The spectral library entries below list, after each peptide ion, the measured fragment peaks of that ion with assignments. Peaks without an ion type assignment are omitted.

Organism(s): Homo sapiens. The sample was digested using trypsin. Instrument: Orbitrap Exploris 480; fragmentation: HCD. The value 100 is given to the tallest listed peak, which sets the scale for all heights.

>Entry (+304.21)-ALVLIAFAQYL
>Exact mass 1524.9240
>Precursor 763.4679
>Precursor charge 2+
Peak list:
120.081 | 32 [imm F]; 136.075 | 20 [imm Y]; 185.128 | 1 [int IA]; 191.117 | 10 [int AF-CO]; 200.103 | 6 [int AQ]; 219.112 | 12 [int AF]; 227.175 | 1 [int LI]; 264.134 | 3 [int QY-CO];
290.150 | 2 [int AFA]; 292.129 | 2 [int QY]; 295.165 | 7 [y2]; 298.212 | 1 [int LIA]; 305.214 | 1 [intact tag]; 347.171 | 4 [int FAQ]; 363.166 | 1 [int AQY]; 376.251 | 8 [b1];
405.212 | 4 [y3-H2O]; 418.209 | 1 [int AFAQ]; 489.335 | 13 [b2]; 560.407 | 2 [a3]; 588.403 | 44 [b3]; 673.492 | 1 [a4]; 701.487 | 100 [b4]; 786.575 | 2 [a5];
814.570 | 29 [b5]; 885.607 | 36 [b6]; 1004.683 | 1 [a7]; 1032.676 | 4 [b7]; 1103.711 | 2 [b8]
Est. probability: 0.99

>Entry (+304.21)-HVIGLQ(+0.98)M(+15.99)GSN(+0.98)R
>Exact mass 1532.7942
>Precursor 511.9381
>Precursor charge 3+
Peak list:
110.071 | 10 [imm H]; 112.087 | 4 [imm R-NH3]; 143.118 | 8 [int IG-CO]; 158.092 | 4 [y1-NH3]; 171.113 | 3 [int IG]; 175.119 | 20 [y1]; 221.640 | 34 [b1++]; 271.174 | 12 [b2++];
272.135 | 7 [y2-H2O]; 273.119 | 3 [y2-NH3]; 290.145 | 7 [y2]; 305.214 | 10 [intact tag]; 356.226 | 11 [b4++]; 377.177 | 3 [y3]; 414.277 | 18 [a1]; 434.198 | 13 [y4];
442.272 | 100 [b1]; 517.235 | 13 [y5-CH4SO]; 541.341 | 32 [b2]; 581.234 | 6 [y5]; 646.277 | 14 [y6-CH4SO]; 654.426 | 3 [b3]; 710.275 | 5 [y6]; 711.446 | 6 [b4];
759.361 | 5 [y7-CH4SO]; 816.383 | 32 [y8-CH4SO]; 823.361 | 2 [y7]; 880.380 | 9 [y8]; 929.467 | 8 [y9-CH4SO]; 993.462 | 2 [y9]
Est. probability: 0.99

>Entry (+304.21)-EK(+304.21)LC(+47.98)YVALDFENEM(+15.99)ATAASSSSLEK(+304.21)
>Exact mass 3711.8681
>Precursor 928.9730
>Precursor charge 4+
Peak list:
120.081 | 44 [imm F]; 136.076 | 18 [imm Y]; 219.080 | 10 [int M(+15.99)A]; 226.082 | 11 [int EN-H2O]; 244.093 | 15 [int EN]; 305.214 | 27 [intact tag]; 391.128 | 10 [int NEM(+15.99)]; 433.783 | 31 [b2++];
434.257 | 25 [b1]; 451.319 | 100 [y1]; 490.325 | 84 [b3++]; 562.351 | 12 [y2-H2O]; 565.821 | 77 [b4++]; 580.362 | 83 [y2]; 647.353 | 67 [b5++]; 693.446 | 57 [y3];
696.887 | 54 [b6++]; 732.406 | 60 [b7++]; 780.477 | 43 [y4]; 788.946 | 15 [b8++]; 846.461 | 15 [b9++]; 867.509 | 39 [y5]; 920.003 | 11 [b10++]; 954.542 | 27 [y6];
979.644 | 19 [b3]; 1041.573 | 49 [y7]; 1112.613 | 22 [y8]; 1183.643 | 14 [y9]; 1293.703 | 16 [b5]; 1392.771 | 19 [b6]
Est. probability: 0.90

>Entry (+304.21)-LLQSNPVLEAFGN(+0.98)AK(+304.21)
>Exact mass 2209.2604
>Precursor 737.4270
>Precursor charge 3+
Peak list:
120.081 | 41 [imm F]; 305.214 | 25 [intact tag]; 418.299 | 15 [b1]; 439.255 | 7 [int PVLE]; 451.319 | 65 [y1]; 522.357 | 26 [y2]; 531.381 | 17 [b2]; 637.384 | 16 [y3];
659.438 | 14 [b3]; 694.404 | 41 [y4]; 728.461 | 12 [b4-H2O]; 746.473 | 12 [b4]; 841.472 | 23 [y5]; 842.501 | 8 [b5-H2O]; 860.514 | 100 [b5]; 912.508 | 11 [y6];
1041.552 | 7 [y7]; 1056.636 | 10 [b7]
Est. probability: 0.99